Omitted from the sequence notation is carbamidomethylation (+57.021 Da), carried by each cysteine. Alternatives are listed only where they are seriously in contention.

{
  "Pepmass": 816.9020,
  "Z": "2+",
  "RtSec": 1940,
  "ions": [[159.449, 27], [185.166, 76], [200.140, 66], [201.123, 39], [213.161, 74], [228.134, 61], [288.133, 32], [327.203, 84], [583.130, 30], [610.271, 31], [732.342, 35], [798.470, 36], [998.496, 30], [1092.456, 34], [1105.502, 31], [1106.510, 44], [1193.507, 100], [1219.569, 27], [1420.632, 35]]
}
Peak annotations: 732.342 [y6], 1092.456 [y9], 1193.507 [y10], 1420.632 [y12], 213.161 [b2], 327.203 [b3], 185.166 [a2], 200.140 [LN-CO internal], 228.134 [LN internal]
Shortlist:
- VLNITDMNSTSFYK (90%)
Chemical formula: C72H113N17O24S
Calculated mass: 1631.7865 Da
Precursor error: +1.8 ppm
Matched intensity: 63%
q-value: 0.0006

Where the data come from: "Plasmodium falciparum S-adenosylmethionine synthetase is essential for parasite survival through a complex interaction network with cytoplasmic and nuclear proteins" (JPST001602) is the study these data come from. Sample conditions: organism: Plasmodium falciparum; strain: NF54; extract: streptavidin pull-down of biotinylated proteins; method: nanoLC-MS/MS Orbitrap Exploris 480 DDA positive mode. Peptides were generated by digestion with trypsin. The method of fragmentation was HCD.